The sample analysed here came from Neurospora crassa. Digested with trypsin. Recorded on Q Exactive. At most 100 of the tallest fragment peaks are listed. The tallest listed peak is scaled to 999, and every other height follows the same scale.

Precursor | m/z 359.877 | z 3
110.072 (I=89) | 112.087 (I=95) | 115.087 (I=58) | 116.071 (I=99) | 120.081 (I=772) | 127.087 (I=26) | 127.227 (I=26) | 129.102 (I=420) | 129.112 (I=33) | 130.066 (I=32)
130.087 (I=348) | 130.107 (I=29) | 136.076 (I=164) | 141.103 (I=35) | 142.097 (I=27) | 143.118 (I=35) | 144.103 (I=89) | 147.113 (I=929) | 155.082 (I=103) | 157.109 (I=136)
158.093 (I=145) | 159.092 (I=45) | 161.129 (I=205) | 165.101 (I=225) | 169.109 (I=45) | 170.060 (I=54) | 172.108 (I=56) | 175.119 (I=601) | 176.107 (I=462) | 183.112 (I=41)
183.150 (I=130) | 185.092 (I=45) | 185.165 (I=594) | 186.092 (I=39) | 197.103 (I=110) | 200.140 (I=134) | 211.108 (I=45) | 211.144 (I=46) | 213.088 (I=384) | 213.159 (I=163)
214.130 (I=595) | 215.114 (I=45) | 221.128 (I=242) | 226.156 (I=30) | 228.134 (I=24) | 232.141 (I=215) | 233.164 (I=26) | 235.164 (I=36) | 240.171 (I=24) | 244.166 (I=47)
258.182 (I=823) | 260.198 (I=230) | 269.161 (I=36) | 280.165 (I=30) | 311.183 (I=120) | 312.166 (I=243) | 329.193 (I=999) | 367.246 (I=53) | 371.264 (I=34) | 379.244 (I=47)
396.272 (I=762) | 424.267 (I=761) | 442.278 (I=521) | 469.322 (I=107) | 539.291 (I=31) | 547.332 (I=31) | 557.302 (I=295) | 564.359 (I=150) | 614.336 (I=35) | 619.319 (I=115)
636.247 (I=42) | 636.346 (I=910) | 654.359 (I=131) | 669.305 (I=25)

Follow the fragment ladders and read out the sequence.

Neutral precursor mass: 1076.609 Da, from m/z 359.877 at charge 3+.

y-ion ladder, read starting at the C-terminus, from H2O plus a proton (19.018):
y1 175.119: +156.101 = R
y2 232.141: +57.022 = G
y3 329.193: +97.052 = P
y4 442.278: +113.085 = L/I
y5 557.302: +115.024 = D
y6 654.359: +97.057 = P
MH+ minus the last y ion: 423.26 = a stretch that the mass alone does not identify

For the b series, read from the N-terminus and start from a proton (1.007):
b2 214.130: +213.123 = a gap consistent with G + R, or N + V
b3 311.183: +97.053 = P
b4 424.267: +113.084 = L/I
b6 636.346: +212.079 = a gap consistent with D + P

These singly charged ions give only part of the sequence: (213.123 Da)PLPDLPGR. L = Leu or Ile.

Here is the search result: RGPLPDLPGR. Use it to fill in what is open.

213.123 Da is RG, whose residues add up to 213.123.
Peptide mass: 1076.609 Da (calculated).

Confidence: confident, 99%
Interpreted peaks: 175.12 (y1), 232.14 (y2), 329.19 (y3), 165.10 (y3 2+), 442.28 (y4), 557.30 (y5), 654.36 (y6), 214.13 (b2), 311.18 (b3), 424.27 (b4), 636.35 (b6), 157.11 (y1-H2O), 158.09 (y1-NH3), 215.11 (y2-NH3), 312.17 (y3-NH3), 539.29 (y5-H2O), 197.10 (b2-NH3), 619.32 (b6-NH3), 129.11 (a1), 396.27 (a4), 127.09 (int. GP-CO), 155.08 (int. GP), 183.15 (int. PL-CO), 185.09 (int. PD-CO), 211.14 (int. PL), 213.09 (int. PD), 112.09 (immonium R-NH3)